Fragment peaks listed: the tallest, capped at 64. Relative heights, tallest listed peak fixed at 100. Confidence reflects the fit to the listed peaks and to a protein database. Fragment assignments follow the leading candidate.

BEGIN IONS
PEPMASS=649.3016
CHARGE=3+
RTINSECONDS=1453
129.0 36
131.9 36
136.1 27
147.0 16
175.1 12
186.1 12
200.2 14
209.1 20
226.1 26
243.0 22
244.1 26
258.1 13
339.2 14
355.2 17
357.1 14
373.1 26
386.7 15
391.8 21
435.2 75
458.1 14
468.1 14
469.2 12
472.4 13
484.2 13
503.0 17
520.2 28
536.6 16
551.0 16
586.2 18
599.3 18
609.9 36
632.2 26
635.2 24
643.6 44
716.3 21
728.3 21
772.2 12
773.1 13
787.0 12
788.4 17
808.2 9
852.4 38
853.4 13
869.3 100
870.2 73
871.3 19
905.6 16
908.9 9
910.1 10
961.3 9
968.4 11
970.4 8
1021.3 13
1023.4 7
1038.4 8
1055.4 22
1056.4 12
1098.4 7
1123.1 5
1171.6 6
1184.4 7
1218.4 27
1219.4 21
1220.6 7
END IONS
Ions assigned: 147.0 y1 +K, 520.2 y5, 635.2 y6 +D, 772.2 y7 +H, 386.7 y7++, 869.3 y8 +P, 435.2 y8++, 968.4 y9 +V, 1055.4 y10 +S, 1218.4 y11 +Y, 609.9 y11++, 852.4 y15++, 243.0 b2 +NQ, 728.3 b6, 129.0 y1-H2O, 186.1 y2-H2O, 1038.4 y10-NH3, 643.6 precursor-H2O+++, 136.1 immonium Y, 1056.4 y10 isotope, 1219.4 y11 isotope
Call: NQEENIYSVPHDSTQGK - firm
Mods: none
Formula: C81H124N24O32
Monoisotopic mass: 1944.8813 Da
Share of listed intensity explained: 47%
Backbone bonds with an ion: 9 of 16
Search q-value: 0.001
Observed mass: 1944.883 Da
Residues whose order the peaks leave open: N1-Q2, E3-I6, S13-G16

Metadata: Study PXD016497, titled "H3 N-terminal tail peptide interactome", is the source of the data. Sample species: Xenopus laevis. Recorded for this sample: material: egg extract; extract: biotinylated H3.3 N-terminal tail peptide pull-down, streptavidin beads. Proteolytic enzyme: trypsin. Run on Orbitrap Fusion, fragmented with HCD. MS2 resolution: low (0.5 m/z tolerance).